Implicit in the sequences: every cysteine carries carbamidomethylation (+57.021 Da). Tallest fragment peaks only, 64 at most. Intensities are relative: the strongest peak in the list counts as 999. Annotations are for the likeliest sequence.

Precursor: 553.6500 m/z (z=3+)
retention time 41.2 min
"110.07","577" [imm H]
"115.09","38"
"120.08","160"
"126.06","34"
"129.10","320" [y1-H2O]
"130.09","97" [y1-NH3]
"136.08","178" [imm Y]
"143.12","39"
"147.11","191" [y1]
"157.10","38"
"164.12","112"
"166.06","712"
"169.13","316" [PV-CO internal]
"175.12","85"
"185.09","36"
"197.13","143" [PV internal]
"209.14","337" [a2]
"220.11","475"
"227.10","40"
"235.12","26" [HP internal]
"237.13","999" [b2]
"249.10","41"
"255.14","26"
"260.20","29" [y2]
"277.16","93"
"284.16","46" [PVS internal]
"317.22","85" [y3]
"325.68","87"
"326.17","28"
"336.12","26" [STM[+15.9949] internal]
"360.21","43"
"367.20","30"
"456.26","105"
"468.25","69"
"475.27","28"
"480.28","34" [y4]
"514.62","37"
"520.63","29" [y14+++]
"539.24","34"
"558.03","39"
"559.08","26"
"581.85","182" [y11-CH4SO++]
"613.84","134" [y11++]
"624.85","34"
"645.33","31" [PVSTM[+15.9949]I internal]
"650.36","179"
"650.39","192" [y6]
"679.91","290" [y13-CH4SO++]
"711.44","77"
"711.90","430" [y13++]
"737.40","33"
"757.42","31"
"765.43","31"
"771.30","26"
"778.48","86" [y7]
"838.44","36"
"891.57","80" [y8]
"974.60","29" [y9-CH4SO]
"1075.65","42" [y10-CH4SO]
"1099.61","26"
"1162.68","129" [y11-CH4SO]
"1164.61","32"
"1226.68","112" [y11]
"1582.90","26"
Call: VHPVSTM[+15.9949]IKGLYGIK, 0.99
Mods: oxidation on M7; Formula: C76H127N19O20S; Precursor error: +3.4 ppm; Backbone bonds with an ion: 10 of 14; Protein: L-lactate dehydrogenase A chain (LDHA, P00338); Protein's organism: Homo sapiens; Precursor neutral mass: 1657.928 Da; Order not fixed by the main ion series: P3-V4, S5-M7, G10-L11

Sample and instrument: Sample source (organism): Homo sapiens. The sample: strain: HEK293; material: cells; fraction: 01. Proteins were proteolysed with trypsin. Ion dissociation was performed by HCD.